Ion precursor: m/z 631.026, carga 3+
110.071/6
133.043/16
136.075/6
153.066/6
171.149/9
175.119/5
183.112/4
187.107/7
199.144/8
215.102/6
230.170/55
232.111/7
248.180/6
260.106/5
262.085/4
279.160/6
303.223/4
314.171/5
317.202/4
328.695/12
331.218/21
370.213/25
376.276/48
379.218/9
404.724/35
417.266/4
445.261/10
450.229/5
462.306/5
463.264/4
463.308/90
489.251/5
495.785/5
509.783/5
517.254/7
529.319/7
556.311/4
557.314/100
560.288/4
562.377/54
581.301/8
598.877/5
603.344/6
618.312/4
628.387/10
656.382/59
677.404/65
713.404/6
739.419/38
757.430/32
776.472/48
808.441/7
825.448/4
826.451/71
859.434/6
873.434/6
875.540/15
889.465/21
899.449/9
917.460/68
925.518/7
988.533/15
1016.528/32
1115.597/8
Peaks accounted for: 557.314 is b3+, 463.308 is y2+, 917.460 is b6+, 677.404 is y4+, 656.382 is b4+, 230.170 is cleaved tag, 562.377 is y3+, 776.472 is y5+, 376.276 is y1+, 739.419 is b5-H2O+, 757.430 is b5+, 1016.528 is b7+, 331.218 is b1+, 889.465 is a6+, 133.043 is imm(C(cam)), 988.533 is a7+, 875.540 is y6+, 628.387 is a4+, 171.149 is internal VV-CO, 899.449 is b6-H2O+, 1115.597 is b8+, 199.144 is internal VV, 187.107 is internal VS, 232.111 is internal C[Carbamidomethyl]V-CO, 529.319 is a3+, 215.102 is internal VD, 314.171 is internal VVD, 260.106 is internal C[Carbamidomethyl]V, 303.223 is a1+, 262.085 is internal TC[Carbamidomethyl]
Possible identities:
1. [TMT6plex]-TPEVTC[Carbamidomethyl]VVVDVSK[TMT6plex] | 99%
PTMs: a TMT 6/10/11-plex tag on the N-terminus, carbamidomethylation on C6 and a TMT 6/10/11-plex tag on K13; Elemental formula: C77[13C]8H145N17[15N]2O26S; Calculated monoisotopic mass: 1890.0538 Da; Matched intensity: 74%; Observed mass: 1890.056 Da; Order not fixed by the main ion series: P2-E3

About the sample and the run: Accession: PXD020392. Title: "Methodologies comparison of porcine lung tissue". The analysed material came from Sus scrofa domesticus. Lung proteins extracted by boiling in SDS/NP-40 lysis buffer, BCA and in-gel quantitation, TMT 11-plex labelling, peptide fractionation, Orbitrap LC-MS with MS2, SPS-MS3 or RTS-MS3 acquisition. Conditions of this sample: material: lung tissue; tmt mix: control and hydrogen sulfide inhalation lung samples; fraction: fraction 4. Proteolytic enzyme: trypsin. Instrument = Orbitrap Fusion Lumos; fragmentation = HCD.